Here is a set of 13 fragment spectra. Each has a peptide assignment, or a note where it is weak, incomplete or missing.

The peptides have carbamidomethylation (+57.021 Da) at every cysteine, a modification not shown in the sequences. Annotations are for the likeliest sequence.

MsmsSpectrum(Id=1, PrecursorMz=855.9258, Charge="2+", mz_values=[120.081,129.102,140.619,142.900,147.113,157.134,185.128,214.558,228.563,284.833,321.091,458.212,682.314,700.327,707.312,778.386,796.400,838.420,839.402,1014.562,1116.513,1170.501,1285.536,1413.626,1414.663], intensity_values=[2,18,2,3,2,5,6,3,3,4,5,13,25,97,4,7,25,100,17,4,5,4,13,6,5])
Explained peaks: 147.113: y1 +K, 1170.501: y10, 1285.536: y11 +D, 1413.626: y12 +K, 707.312: y12²⁺, 185.128: b2 +AI, 1116.513: b10, 129.102: y1-H2O, 157.134: a2, 120.081: imm(F)
Interpretation: AIIKDDSDEEIFSTK, probability 90%

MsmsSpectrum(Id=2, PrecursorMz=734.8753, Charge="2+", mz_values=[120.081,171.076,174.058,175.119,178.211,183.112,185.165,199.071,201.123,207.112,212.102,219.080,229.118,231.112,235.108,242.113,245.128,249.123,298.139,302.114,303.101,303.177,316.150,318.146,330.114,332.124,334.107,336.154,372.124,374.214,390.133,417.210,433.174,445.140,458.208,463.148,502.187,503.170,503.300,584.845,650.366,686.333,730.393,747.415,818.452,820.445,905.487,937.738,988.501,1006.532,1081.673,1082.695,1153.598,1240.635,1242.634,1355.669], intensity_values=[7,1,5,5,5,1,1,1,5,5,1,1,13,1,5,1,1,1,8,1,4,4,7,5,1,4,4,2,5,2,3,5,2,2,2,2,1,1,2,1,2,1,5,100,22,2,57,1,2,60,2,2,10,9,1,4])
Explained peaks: 175.119: y1 +R, 303.177: y2 +Q, 503.300: y4 +TV, 650.366: y5 +F, 747.415: y6 +P, 374.214: y6²⁺, 818.452: y7 +A, 905.487: y8 +S, 1006.532: y9 +T, 1153.598: y10 +F, 1240.635: y11 +S, 1355.669: y12 +D, 229.118: b2 +LD, 316.150: b3 +S, 730.393: y6-NH3, 298.139: b3-H2O, 201.123: a2, 207.112: int(SF-CO), 231.112: int(FT-H2O), 235.108: int(SF), 245.128: int(PF), 249.123: int(FT), 318.146: int(SFT-H2O), 336.154: int(SFT), 417.210: int(APFT), 120.081: imm(F)
Interpretation: LDSFTSAPFTVQR, probability 99%

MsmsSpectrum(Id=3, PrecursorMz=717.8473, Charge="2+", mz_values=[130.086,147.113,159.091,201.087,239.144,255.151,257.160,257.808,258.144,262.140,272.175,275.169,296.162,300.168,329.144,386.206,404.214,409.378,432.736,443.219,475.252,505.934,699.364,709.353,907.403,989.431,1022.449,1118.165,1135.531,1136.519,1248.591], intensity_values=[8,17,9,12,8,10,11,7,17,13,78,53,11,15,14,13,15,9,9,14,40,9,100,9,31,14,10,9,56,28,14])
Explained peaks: 147.113: y1 +K, 262.140: y2 +D, 907.403: y8, 1022.449: y9 +D, 1135.531: y10 +I, 1248.591: y11 +I, 300.168: b2 +WI, 386.206: b6²⁺, 130.086: y1-NH3, 272.175: a2, 159.091: imm(W)
Interpretation: WIIDSRDDATDK, probability 99%

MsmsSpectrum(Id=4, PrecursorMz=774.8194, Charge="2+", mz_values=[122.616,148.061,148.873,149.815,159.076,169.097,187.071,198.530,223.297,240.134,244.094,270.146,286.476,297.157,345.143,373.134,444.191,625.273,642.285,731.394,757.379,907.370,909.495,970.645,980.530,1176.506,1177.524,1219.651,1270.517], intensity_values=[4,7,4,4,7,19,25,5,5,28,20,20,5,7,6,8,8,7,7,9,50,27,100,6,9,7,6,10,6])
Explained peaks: 148.061: y1 +E, 907.370: y9, 1176.506: y12 +PAT, 187.071: b2 +DA, 244.094: b3 +G, 373.134: b4 +E, 642.285: b7 +PAT, 1270.517: b14, 159.076: a2, 345.143: a4, 270.146: int(PAT), 297.157: int(PAQ), 444.191: int(PAQM(+15.99))
Interpretation: DAGEPATPAQM(+15.99)AGGME, probability 50%; else DAGEPATPAQMAGGM(+15.99)E, probability 40%
Same sequence; the site is what is uncertain.

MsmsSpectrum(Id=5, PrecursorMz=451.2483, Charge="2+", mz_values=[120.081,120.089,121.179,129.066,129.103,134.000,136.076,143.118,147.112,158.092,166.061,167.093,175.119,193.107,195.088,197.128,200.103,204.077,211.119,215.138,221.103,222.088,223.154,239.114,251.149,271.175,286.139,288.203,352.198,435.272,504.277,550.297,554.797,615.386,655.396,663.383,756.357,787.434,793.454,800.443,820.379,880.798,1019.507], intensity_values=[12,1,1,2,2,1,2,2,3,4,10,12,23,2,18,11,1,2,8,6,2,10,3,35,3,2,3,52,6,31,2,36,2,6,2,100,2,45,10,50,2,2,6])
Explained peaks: 175.119: y1 +R, 288.203: y2 +L, 435.272: y3 +F, 550.297: y4 +D, 663.383: y5 +L, 800.443: y6 +H, 239.114: b2 +TH, 352.198: b3 +L, 158.092: y1-NH3, 271.175: y2-NH3, 221.103: b2-H2O, 211.119: a2, 223.154: int(HL-CO), 251.149: int(HL), 120.081: imm(F)
Interpretation: THLDFLR, probability 99%

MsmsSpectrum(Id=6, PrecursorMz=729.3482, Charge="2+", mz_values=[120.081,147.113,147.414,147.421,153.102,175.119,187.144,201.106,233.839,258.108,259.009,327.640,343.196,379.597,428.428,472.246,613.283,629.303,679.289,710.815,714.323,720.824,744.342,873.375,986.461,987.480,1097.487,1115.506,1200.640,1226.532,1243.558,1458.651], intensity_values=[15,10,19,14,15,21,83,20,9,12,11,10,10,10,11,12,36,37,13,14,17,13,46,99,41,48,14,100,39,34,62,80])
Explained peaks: 175.119: y1 +R, 629.303: y5, 744.342: y6 +D, 873.375: y7 +E, 986.461: y8 +I, 1115.506: y9 +E, 1243.558: y10 +Q, 343.196: b3 +TLQ, 472.246: b4 +E, 1097.487: y9-H2O, 1226.532: y10-NH3, 613.283: y10-H2O²⁺, 187.144: a2, 258.108: int(QE), 120.081: imm(F)
Interpretation: TLQEIEDYFSGR, probability 99%

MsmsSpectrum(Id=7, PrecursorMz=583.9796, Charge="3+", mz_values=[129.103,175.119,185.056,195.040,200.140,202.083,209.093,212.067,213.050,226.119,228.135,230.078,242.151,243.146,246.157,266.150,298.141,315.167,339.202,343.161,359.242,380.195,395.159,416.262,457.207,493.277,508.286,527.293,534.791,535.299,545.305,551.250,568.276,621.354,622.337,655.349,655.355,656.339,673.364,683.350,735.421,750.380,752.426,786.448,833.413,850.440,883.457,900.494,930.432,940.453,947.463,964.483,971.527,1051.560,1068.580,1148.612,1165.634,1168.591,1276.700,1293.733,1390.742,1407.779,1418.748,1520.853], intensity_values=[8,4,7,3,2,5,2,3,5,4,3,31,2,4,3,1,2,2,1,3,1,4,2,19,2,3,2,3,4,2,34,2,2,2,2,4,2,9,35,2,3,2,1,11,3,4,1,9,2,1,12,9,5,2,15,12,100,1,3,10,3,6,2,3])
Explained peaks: 175.119: y1 +R, 246.157: y2 +A, 359.242: y3 +L, 416.262: y4 +G, 545.305: y5 +E, 673.364: y6 +Q, 786.448: y7 +L, 900.494: y8 +N, 971.527: y9 +A, 1068.580: y10 +P, 534.791: y10²⁺, 1165.634: y11 +P, 1293.733: y12 +K, 1407.779: y13 +N, 1520.853: y14 +I, 230.078: b2 +DN, 343.161: b3 +I, 457.207: b4 +N, 850.440: b8, 964.483: b9 +N, 527.293: y5-H2O, 655.349: y6-H2O, 656.339: y6-NH3, 883.457: y8-NH3, 1051.560: y10-NH3, 1148.612: y11-NH3, 1276.700: y12-NH3, 1390.742: y13-NH3, 752.426: y14-NH3²⁺, 212.067: b2-H2O, 213.050: b2-NH3, 568.276: b5-NH3, 833.413: b8-NH3, 947.463: b9-NH3, 202.083: a2, 315.167: a3, 200.140: int(NI-CO), 228.135: int(NI), 242.151: int(LQ), 243.146: int(NK), 266.150: int(PPA), 380.195: int(PPAN), 493.277: int(PPANL)
Interpretation: DNINKPPANLQEGLAR, probability 99%

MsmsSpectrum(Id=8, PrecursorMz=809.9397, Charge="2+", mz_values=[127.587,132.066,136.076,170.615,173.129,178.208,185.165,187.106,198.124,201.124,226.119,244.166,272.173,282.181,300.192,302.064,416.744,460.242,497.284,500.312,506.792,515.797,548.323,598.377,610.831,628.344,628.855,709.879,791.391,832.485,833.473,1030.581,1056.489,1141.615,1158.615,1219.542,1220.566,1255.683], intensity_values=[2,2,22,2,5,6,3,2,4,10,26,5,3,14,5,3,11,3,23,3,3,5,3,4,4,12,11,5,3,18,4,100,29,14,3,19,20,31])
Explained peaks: 272.173: y2 +PR, 598.377: y5 +VNI, 832.485: y7 +PH, 416.744: y7²⁺, 1030.581: y9 +PT, 515.797: y9²⁺, 1158.615: y10 +Q, 1255.683: y11 +P, 628.344: y11²⁺, 709.879: y12²⁺ +Y, 201.124: b2 +SL, 506.792: y9-H2O²⁺, 1141.615: y10-NH3, 173.129: a2, 198.124: int(PQ-CO), 226.119: int(PQ), 136.076: imm(Y)
Interpretation: SLYPQPTPHVNIPR, probability 99%

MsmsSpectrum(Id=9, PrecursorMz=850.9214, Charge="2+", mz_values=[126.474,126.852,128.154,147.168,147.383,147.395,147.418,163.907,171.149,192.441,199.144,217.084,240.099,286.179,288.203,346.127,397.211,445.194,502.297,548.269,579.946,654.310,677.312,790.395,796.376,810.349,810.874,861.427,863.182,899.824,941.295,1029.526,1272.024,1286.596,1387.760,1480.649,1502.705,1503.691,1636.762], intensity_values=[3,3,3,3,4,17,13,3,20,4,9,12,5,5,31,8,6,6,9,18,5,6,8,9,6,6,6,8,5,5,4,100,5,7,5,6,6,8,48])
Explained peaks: 548.269: y6, 677.312: y7 +E, 790.395: y8 +I, 861.427: y9 +A, 1029.526: y11 +PA, 1502.705: y15, 199.144: b2 +VV, 286.179: b3 +S, 397.211: b4-H2O, 654.310: b6-H2O, 171.149: a2, 217.084: int(SE), 346.127: int(SEE), 445.194: int(VSEE)
Interpretation: VVSEEQPAAIEGDAASK, probability 90%

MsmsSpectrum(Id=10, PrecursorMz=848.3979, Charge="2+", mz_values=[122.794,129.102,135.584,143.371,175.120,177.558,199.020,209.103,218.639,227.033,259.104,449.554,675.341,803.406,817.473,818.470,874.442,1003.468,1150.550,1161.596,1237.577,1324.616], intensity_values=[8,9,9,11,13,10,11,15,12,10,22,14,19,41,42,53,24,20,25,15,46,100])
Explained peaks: 175.120: y1 +R, 675.341: y7, 803.406: y9 +GA, 874.442: y10 +A, 1003.468: y11 +E, 1150.550: y12 +F, 1237.577: y13 +S, 1324.616: y14 +S, 259.104: b3 +GSN
Interpretation: GSNISSFEAGAVGEGSAR, probability 99%

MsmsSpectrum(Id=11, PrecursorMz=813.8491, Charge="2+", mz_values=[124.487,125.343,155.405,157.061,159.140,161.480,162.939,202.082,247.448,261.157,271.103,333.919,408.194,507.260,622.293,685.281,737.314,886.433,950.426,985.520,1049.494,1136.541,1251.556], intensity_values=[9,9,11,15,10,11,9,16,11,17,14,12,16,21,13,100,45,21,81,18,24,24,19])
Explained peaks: 261.157: y2 +NK, 408.194: y3 +M(+15.99), 507.260: y4 +V, 622.293: y5 +D, 737.314: y6 +D, 950.426: y8 +NV, 1049.494: y9 +V, 1136.541: y10 +S, 1251.556: y11 +D, 886.433: y8-CH4SO, 157.061: b2-H2O, 271.103: b3-H2O, 202.082: int(SN)
Interpretation: SSNSDSVNVDDVM(+15.99)NK, probability 99%

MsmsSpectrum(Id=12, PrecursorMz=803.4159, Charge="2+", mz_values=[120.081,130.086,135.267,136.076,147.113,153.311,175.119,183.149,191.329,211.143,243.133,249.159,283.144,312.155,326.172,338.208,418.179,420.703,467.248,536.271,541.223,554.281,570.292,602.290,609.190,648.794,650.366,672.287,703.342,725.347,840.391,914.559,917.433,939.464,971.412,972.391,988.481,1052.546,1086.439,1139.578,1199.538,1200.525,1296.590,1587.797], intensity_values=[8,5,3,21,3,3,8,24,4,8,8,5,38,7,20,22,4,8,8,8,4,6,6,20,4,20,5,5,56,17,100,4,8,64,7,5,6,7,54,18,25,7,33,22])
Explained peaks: 175.119: y1 +R, 602.290: y6, 703.342: y7 +T, 840.391: y8 +H, 420.703: y8²⁺, 939.464: y9 +V, 1052.546: y10 +I, 1139.578: y11 +S, 570.292: y11²⁺, 338.208: b3 +(-17.03)-QIL, 467.248: b4 +E, 554.281: b5 +S, 536.271: b5-H2O, 243.133: int(LE)
Interpretation: (-17.03)-QILESIVHTGGPSER, probability 99%

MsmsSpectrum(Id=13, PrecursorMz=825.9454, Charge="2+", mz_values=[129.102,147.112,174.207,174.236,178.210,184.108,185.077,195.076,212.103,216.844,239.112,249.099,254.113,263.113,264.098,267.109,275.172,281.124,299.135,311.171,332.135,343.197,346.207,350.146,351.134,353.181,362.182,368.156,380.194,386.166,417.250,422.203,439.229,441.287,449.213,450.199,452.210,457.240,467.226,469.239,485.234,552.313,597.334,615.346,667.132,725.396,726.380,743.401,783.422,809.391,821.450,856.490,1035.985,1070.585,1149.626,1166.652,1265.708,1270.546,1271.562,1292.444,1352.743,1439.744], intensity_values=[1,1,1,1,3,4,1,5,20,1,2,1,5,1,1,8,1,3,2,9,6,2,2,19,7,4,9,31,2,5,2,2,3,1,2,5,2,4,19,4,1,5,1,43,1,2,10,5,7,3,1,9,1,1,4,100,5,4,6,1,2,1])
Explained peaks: 147.112: y1 +K, 275.172: y2 +Q, 346.207: y3 +A, 417.250: y4 +A, 615.346: y6 +PT, 743.401: y7 +Q, 856.490: y8 +I, 1166.652: y11 +PNV, 1265.708: y12 +V, 1352.743: y13 +S, 212.103: b2 +NP, 299.135: b3 +S, 386.166: b4 +S, 485.234: b5 +V, 129.102: y1-H2O, 597.334: y6-H2O, 725.396: y7-H2O, 726.380: y7-NH3, 1149.626: y11-NH3, 195.076: b2-NH3, 281.124: b3-H2O, 368.156: b4-H2O, 467.226: b5-H2O, 184.108: a2, 457.240: a5, 311.171: int(VPN), 469.239: int(PTAAQ), 552.313: int(PNVIQ)
Interpretation: NPSSVPNVIQPTAAQK, probability 99%

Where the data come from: Species listed for the study: Spodoptera frugiperda and Trichoplusia ni. Proteolytic enzyme: trypsin. The peak lists were processed by MaxQuant, which moves fragments of known charge to their 1+ m/z.